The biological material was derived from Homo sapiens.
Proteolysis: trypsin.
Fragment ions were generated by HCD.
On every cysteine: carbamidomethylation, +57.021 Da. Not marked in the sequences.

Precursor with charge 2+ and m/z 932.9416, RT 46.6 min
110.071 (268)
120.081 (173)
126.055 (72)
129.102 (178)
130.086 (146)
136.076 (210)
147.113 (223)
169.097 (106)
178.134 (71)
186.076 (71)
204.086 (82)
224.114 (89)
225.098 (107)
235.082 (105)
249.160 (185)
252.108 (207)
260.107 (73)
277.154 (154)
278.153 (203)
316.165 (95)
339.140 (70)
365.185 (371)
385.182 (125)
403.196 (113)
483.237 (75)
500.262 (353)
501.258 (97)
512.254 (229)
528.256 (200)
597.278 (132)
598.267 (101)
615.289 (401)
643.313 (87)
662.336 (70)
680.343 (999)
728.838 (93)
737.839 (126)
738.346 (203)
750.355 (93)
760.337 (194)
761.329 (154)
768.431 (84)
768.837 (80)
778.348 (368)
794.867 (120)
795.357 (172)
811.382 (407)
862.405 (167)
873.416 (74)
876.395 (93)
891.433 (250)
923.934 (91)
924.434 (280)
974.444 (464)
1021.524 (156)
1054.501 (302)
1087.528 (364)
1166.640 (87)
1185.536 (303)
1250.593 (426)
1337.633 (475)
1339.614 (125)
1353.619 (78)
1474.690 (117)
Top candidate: IYNHSYIYMPAFSMK (0.99)
PTMs: none
Molecular formula: C88H125N19O22S2
Share of listed intensity explained: 86%
Backbone bonds with an ion: 13 of 14
Source protein: Alpha-N-acetylneuraminide alpha-2,8-sialyltransferase (ST8SIA1, Q92185)
Species: Homo sapiens
Neutral mass: 1863.869 Da
Residues the ladder does not order: P10-A11
Labelled peaks: [(147.113, "y(1)"), (278.153, "y(2)"), (365.185, "y(3)"), (512.254, "y(4)"), (680.343, "y(6)"), (811.382, "y(7)"), (974.444, "y(8)"), (1087.528, "y(9)"), (1250.593, "y(10)"), (1337.633, "y(11)"), (1474.690, "y(12)"), (737.839, "y(12)(2+)"), (794.867, "y(13)(2+)"), (876.395, "y(14)(2+)"), (277.154, "b(2)"), (528.256, "b(4)"), (615.289, "b(5)"), (778.348, "b(6)"), (891.433, "b(7)"), (1054.501, "b(8)"), (1185.536, "b(9)"), (1353.619, "b(11)"), (129.102, "y(1)-18"), (130.086, "y(1)-17"), (662.336, "y(6)-18"), (728.838, "y(12)-18(2+)"), (597.278, "b(5)-18"), (598.267, "b(5)-17"), (760.337, "b(6)-18"), (761.329, "b(6)-17"), (873.416, "b(7)-18"), (249.160, "a(2)"), (500.262, "a(4)"), (750.355, "a(6)"), (923.934, "precursor-18(2+)"), (924.434, "precursor-17(2+)"), (169.097, "internal-PA"), (224.114, "internal-NH-28"), (225.098, "internal-HS"), (252.108, "internal-NH"), (316.165, "internal-PAF"), (339.140, "internal-NHS"), (403.196, "internal-PAFS"), (110.071, "H immonium"), (120.081, "F immonium"), (136.076, "Y immonium"), (738.346, "y(12)(2+) 13C")]